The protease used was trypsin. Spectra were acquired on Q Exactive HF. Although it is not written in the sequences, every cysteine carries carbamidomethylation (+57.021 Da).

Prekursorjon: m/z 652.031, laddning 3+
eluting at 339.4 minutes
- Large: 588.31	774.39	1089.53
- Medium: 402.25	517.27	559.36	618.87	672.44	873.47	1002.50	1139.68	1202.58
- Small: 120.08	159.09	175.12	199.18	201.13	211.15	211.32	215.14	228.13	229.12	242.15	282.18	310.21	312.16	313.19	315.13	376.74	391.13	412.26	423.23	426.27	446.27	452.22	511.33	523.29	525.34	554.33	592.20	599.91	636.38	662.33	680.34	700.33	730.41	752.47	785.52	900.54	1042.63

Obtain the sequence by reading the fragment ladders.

Given a precursor m/z of 652.031 and a charge of 3+, the neutral mass equals 1953.071 Da.

y-ion series, C-terminus onward, starting at 19.018 (water plus a proton):
y1 175.12: +156.10 = R
y3 402.25: +227.13 = a gap (could be A + R, or L/I + N, or Q + V, in either order)
y4 517.27: +115.02 = D
y5 588.31: +71.04 = A
y6 774.39: +186.08 = W
y7 873.47: +99.08 = V
y8 1002.50: +129.03 = E
y9 1089.53: +87.03 = S
Between the last y ion and the whole peptide (MH+): 864.55 = a gap that this step does not resolve

b series, N-terminal end first, starting from the mass of a proton (1.007):
b2 242.15: +241.14 = a gap (could be L/I + Q, in either order)
b3 313.19: +71.04 = A
b4 426.27: +113.08 = L/I
b5 554.33: +128.06 = Q
b7 752.47: +198.14 = a mass that would fit V + V

Given the precursor mass, the b ion at 752.47 and the y ion at 1089.53 break bonds that are 113.09 apart: L/I

Putting the steps together: <gap 241.14>ALQ<gap 198.14>LSEVWAD<gap 227.13>R. This is not a full sequence. Mass does not tell L from I, so L stands for either.

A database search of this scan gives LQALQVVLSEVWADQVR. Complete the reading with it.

LQ accounts for the 241.14 gap (calc. 241.143).
VV accounts for the 198.14 gap (calc. 198.137).
QV accounts for the 227.13 gap (calc. 227.127).
The peptide's calculated mass is 1953.068 Da.

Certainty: 0.99
Fragment ions: y1 = 175.12 | y3 = 402.25 | y4 = 517.27 | y5 = 588.31 | y6 = 774.39 | y7 = 873.47 | y8 = 1002.50 | y9 = 1089.53 | b2 = 242.15 | b3 = 313.19 | b4 = 426.27 | b5 = 554.33 | b7 = 752.47 | b6-NH3 = 636.38 | int LS = 201.13 | int QV = 228.13 | int EV = 229.12 | int ADQ = 315.13 | int ALQV = 412.26 | immonium W = 159.09